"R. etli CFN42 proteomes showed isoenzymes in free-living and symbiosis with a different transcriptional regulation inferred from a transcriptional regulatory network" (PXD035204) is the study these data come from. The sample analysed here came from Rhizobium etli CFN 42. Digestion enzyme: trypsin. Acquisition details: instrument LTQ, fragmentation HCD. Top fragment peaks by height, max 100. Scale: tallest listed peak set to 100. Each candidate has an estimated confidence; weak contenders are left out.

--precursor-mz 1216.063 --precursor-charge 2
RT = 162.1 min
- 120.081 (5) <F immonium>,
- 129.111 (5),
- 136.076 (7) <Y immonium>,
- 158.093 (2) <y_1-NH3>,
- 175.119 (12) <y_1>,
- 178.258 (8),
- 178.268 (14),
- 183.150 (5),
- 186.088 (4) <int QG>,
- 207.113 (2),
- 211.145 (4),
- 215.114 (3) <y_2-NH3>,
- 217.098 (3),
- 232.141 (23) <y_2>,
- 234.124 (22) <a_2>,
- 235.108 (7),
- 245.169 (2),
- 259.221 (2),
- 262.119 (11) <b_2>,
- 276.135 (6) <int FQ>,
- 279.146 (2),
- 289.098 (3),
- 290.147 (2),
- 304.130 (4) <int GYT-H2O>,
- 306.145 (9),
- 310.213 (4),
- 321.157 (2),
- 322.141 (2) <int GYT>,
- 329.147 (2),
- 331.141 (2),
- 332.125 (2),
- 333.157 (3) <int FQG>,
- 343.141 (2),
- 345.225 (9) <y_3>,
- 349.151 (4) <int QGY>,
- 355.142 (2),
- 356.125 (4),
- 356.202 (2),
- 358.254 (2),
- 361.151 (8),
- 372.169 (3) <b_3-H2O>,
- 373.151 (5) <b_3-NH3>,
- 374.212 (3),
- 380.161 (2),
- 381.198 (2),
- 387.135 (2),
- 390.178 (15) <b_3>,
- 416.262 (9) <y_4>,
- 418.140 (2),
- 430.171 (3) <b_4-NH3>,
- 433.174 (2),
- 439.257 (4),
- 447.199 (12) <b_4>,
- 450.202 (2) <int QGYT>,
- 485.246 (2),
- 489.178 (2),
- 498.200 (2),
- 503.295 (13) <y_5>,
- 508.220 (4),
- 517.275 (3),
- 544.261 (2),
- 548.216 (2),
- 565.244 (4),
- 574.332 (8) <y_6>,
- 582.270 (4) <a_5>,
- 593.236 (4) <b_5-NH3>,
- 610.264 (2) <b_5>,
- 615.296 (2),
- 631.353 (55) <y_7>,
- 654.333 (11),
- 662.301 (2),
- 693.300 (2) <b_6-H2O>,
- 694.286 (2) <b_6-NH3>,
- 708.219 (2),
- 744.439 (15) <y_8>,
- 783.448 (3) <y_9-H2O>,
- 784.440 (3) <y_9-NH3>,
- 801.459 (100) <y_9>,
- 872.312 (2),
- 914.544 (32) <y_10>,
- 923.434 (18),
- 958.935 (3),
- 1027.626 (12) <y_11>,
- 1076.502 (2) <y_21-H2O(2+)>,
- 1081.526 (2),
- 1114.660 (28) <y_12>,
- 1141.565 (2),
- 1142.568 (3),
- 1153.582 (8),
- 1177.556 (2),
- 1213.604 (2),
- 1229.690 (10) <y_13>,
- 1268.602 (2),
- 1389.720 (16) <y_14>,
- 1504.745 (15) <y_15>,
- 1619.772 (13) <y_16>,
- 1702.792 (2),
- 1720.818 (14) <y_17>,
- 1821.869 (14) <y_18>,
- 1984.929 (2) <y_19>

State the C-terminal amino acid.
It is arginine (R).

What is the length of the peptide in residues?
23 residues in total.

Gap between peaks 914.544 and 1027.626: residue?
Gap 113.082: leucine or isoleucine (L/I), residue mass 113.084.

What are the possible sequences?
NFQGYTTDDC(+57.02)DSLIGLGASAIGR
Reliability: confident